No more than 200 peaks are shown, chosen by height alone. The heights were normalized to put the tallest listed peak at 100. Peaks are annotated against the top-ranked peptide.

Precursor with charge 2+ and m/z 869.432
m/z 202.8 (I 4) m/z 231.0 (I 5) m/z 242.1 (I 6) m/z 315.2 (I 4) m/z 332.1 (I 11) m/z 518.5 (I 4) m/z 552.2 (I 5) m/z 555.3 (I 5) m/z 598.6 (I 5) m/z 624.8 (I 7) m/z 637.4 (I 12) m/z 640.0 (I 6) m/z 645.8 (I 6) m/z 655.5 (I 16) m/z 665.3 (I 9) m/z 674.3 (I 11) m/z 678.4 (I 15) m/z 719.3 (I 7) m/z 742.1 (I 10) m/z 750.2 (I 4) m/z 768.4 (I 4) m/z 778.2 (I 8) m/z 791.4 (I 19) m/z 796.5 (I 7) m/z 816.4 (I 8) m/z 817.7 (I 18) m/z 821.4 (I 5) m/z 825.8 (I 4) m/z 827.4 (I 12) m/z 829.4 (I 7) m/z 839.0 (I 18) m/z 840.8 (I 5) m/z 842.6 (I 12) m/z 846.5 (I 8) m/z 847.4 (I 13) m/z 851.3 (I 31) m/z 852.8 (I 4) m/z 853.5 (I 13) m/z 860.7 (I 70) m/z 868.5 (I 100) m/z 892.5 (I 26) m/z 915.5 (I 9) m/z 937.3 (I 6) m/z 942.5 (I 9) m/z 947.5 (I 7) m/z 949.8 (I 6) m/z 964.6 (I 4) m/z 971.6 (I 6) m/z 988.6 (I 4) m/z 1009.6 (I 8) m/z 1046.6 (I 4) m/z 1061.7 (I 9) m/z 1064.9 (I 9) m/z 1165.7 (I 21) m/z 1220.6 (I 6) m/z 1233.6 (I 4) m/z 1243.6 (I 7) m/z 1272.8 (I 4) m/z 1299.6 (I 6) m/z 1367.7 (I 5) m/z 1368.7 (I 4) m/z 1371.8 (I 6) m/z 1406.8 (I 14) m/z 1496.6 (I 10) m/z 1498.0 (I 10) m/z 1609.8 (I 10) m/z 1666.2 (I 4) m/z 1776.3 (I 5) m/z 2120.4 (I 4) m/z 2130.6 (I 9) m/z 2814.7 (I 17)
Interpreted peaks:
242.1 → b2
315.2 → y3-NH3
332.1 → y3
518.5 → y5
555.3 → b5-H2O
624.8 → y12-H2O^2+
674.3 → b6
678.4 → y6
791.4 → y7
796.5 → b15^2+
829.4 → b8-NH3
846.5 → b8
860.7 → precursor-H2O^2+
892.5 → y8
947.5 → b9
1046.6 → y10-H2O
1165.7 → y11
1220.6 → b11
1367.7 → y13
1368.7 → y13 iso1
1406.8 → b13
1496.6 → y14
Top hit: LKETTTGDTLC[Carbamidomethyl]ADNAK, 0.99
Mods: carbamidomethylation on C11; Molecular formula: C70H120N20O29S; Explained intensity: 35%; Bonds covered: 10 of 15; From protein: Elongation factor G (fusA2, A0A975GQC8); Location: 376-391; Protein's organism: Desulfonema magnum

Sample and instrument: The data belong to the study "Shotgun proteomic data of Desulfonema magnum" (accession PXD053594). Biological source: Desulfonema magnum str. Montpellier. Recorded for this sample: material: cells; medium: fumarate; extract: whole-cell lysate, in-solution tryptic digest (shotgun). The peptides result from digestion with trypsin. MS used: Bruker Daltonics amaZon series. Fragment masses are of low resolution, good to about 0.5 m/z.